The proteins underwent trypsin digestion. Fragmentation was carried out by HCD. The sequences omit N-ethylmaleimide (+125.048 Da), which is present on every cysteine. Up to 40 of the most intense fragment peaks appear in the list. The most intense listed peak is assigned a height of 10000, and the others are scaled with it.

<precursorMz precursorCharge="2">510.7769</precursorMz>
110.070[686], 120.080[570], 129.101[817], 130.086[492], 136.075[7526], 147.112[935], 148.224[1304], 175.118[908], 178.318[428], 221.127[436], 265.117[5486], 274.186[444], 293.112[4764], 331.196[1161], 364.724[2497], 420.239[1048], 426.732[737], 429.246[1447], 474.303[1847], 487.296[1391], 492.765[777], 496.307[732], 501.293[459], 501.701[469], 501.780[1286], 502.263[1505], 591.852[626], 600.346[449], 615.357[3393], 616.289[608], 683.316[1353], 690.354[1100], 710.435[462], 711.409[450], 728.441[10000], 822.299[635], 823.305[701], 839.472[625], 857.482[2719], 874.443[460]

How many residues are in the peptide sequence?
Length: 8 residues.

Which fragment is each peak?
y1+ +K (147.112), y3+ +PS (331.196), y4+ +R (487.296), y5+ +Q (615.357), y6+ +L (728.441), y6++ (364.724), y7+ +E (857.482), y7++ (429.246), b2+ +YE (293.112), b5+ +LQR (690.354), b7+ +PS (874.443), y1-H2O+ (129.101), y1-NH3+ (130.086), y6-H2O+ (710.435), y6-NH3+ (711.409), y7-H2O+ (839.472), y7-H2O++ (420.239), a2+ (265.117), precursor-NH3++ (502.263), imm Y (136.075)

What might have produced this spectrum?
YELQRPSK - 99%

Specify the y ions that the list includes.
y1, y3, y4, y5, y6 and y7.